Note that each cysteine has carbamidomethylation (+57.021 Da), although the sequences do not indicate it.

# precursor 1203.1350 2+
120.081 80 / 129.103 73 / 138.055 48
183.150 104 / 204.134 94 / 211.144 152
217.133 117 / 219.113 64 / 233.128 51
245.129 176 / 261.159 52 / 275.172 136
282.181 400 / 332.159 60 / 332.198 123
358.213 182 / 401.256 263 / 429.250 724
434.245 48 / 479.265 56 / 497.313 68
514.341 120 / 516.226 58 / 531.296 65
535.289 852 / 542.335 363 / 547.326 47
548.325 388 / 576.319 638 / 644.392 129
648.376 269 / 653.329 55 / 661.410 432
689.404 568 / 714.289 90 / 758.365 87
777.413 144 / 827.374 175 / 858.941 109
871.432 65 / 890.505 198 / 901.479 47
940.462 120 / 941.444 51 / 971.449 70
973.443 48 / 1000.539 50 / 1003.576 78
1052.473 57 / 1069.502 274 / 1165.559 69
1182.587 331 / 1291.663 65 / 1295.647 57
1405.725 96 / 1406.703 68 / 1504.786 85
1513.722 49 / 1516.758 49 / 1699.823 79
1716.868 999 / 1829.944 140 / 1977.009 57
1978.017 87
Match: FPLAFIPDVNCQILELPYAGK (confidence 0.99)
Elemental formula: C114H173N25O30S; Intensity explained: 79%; Taxon: Danio rerio; Stretches of unproven order: F1-P2, P7-D8, C11-Q12, P17-Y18, G20-K21
Fragment assignments:
120.081 80 F immonium / 129.103 73 y1-H2O / 138.055 48 ?
183.150 104 int(PL-CO) / 204.134 94 y2 / 211.144 152 int(PL)
217.133 117 a2 / 219.113 64 int(AF) / 233.128 51 ?
245.129 176 b2 / 261.159 52 int(FI) / 275.172 136 y3
282.181 400 int(PLA) / 332.159 60 int(PYA) / 332.198 123 int(LAF)
358.213 182 b3 / 401.256 263 a4 / 429.250 724 b4
434.245 48 ? / 479.265 56 ? / 497.313 68 ?
514.341 120 ? / 516.226 58 int(NCQI) / 531.296 65 ?
535.289 852 y5 / 542.335 363 int(PLAFI) / 547.326 47 ?
548.325 388 a5 / 576.319 638 b5 / 644.392 129 ?
648.376 269 y6 / 653.329 55 ? / 661.410 432 a6
689.404 568 b6 / 714.289 90 int(PDVNCQ) / 758.365 87 ?
777.413 144 y7 / 827.374 175 ? / 858.941 109 y15++
871.432 65 ? / 890.505 198 y8 / 901.479 47 b8
940.462 120 ? / 941.444 51 ? / 971.449 70 ?
973.443 48 ? / 1000.539 50 b9 / 1003.576 78 y9
1052.473 57 ? / 1069.502 274 ? / 1165.559 69 ?
1182.587 331 ? / 1291.663 65 y11 / 1295.647 57 ?
1405.725 96 y12 / 1406.703 68 ? / 1504.786 85 y13
1513.722 49 ? / 1516.758 49 ? / 1699.823 79 y15-NH3
1716.868 999 y15 / 1829.944 140 y16 / 1977.009 57 y17
1978.017 87 y17 M+1

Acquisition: Organism(s): Danio rerio. Sample conditions: material: gastrointestinal tract. The protease here was trypsin. The spectra come from Q Exactive HF, and fragmentation was by HCD.